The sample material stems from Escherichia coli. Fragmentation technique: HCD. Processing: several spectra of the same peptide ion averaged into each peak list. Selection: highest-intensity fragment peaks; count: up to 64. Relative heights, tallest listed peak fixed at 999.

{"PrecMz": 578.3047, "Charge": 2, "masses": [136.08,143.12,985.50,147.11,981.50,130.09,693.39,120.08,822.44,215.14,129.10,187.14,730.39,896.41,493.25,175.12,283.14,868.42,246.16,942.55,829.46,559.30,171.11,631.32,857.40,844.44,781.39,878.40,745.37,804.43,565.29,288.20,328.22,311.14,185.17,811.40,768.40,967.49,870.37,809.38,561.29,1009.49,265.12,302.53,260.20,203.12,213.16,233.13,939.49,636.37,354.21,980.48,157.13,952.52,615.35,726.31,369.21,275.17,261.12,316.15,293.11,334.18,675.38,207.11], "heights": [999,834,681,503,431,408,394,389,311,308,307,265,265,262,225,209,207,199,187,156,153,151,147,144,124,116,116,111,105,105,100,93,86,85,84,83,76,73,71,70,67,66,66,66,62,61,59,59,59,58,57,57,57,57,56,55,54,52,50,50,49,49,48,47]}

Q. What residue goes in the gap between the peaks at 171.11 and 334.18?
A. That is a gap of 163.07, so it matches tyrosine (Y) (residue mass 163.06).

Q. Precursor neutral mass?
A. 1154.595 Da, calculated as (m/z − 1.00728) × 2.

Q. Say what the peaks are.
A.
147.11 y1
260.20 y2
822.44 y8
985.50 y9
493.25 y9 2+
171.11 b2
334.18 b3
809.38 b8
896.41 b9
1009.49 b10
129.10 y1-H2O
130.09 y1-NH3
804.43 y8-H2O
967.49 y9-H2O
878.40 b9-H2O
143.12 a2
781.39 a8
868.42 a9
981.50 a10
136.08 imm Y

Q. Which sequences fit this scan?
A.
1. GIYEGPGISIK with a sodium ion in place of a proton (+21.982 Da); the site is not settled 0.99

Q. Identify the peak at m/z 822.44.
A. The ion at m/z 822.44 is y8, corresponding to the last 8 residues (EGPGISIK), charge 1+.

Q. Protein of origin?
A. Bifunctional protein PutA (putA, P09546), residues 319 to 329.